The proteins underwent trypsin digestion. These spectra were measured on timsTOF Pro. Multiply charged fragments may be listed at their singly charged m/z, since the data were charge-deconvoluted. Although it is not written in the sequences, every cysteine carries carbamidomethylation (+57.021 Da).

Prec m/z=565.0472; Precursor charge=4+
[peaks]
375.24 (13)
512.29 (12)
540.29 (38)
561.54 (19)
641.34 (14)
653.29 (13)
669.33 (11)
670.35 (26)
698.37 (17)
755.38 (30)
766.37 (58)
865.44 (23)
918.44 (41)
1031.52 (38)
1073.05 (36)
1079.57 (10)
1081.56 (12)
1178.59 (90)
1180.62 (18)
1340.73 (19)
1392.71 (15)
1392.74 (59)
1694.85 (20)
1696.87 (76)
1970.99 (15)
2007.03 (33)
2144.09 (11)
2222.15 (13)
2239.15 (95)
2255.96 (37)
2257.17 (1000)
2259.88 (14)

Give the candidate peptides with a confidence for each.
LHKEEEVK[hydroxyisobutyryl]FLYNEHTVR (confidence 90%)

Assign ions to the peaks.
| m/z | ion |
|---|---|
| 375.24 | y3 |
| 512.29 | y4 |
| 540.29 | b8++ |
| 641.34 | y5 |
| 755.38 | y6 |
| 766.37 | b6 |
| 865.44 | b7 |
| 918.44 | y7 |
| 1031.52 | y8 |
| 1079.57 | b8 |
| 1178.59 | y9 |
| 1392.74 | y10 |
| 2007.03 | y15 |
| 2144.09 | y16 |
| 2257.17 | p |

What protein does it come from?
Isoleucine--tRNA ligase, cytoplasmic (Iars1, Q8BU30), residues 670 to 686.